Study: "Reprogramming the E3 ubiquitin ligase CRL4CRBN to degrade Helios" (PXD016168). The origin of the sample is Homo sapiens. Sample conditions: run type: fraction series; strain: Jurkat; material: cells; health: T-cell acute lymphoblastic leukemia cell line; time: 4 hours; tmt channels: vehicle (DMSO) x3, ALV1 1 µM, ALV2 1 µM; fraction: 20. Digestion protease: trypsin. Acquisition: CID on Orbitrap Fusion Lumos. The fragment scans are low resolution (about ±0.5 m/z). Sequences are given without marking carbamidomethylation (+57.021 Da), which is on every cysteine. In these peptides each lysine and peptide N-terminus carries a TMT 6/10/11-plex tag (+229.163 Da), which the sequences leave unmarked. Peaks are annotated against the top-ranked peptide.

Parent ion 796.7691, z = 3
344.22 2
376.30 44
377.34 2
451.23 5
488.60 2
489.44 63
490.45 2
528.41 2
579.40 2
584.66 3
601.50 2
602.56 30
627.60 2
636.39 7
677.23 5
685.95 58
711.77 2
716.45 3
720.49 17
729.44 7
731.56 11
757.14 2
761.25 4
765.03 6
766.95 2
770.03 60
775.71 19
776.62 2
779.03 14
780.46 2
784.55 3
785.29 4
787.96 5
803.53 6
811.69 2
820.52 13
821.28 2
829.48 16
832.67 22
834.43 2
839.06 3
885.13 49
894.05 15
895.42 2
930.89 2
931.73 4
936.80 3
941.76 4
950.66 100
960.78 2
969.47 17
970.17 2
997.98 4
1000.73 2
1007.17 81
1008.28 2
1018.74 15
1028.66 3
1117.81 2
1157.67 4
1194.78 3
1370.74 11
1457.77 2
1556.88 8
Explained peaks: 376.30 = y1, 489.44 = y2, 602.56 = y3, 731.56 = y4, 832.67 = y5, 931.73 = y6, 1018.74 = y7, 1117.81 = y8, 601.50 = b3, 716.45 = b4, 803.53 = b5, 1028.66 = b7, 1157.67 = b8, 579.40 = b8 2+, 636.39 = b9 2+, 1370.74 = b10, 685.95 = b10 2+, 1457.77 = b11, 729.44 = b11 2+, 1556.88 = b12, 779.03 = b12 2+, 829.48 = b13 2+, 894.05 = b14 2+, 950.66 = b15 2+, 1007.17 = b16 2+, 1000.73 = y7-H2O, 784.55 = y12-H2O 2+, 720.49 = b11-H2O 2+, 770.03 = b12-H2O 2+, 820.52 = b13-H2O 2+, 885.13 = b14-H2O 2+, 941.76 = b15-H2O 2+, 377.34 = y1 iso1, 490.45 = y2 iso1
Likeliest peptide: ELEDSPQENVSVTEIIK
Conf.: secure
Other candidates: none in contention
Modified residues: only the fixed ones
Precursor mass error: +0.7 ppm
Explained intensity: 85%
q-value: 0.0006
From protein: DnaJ homolog subfamily C member 21 (DNAJC21, Q5F1R6)
Location: 426-442
Organism: Homo sapiens
Neutral mass: 2387.285 Da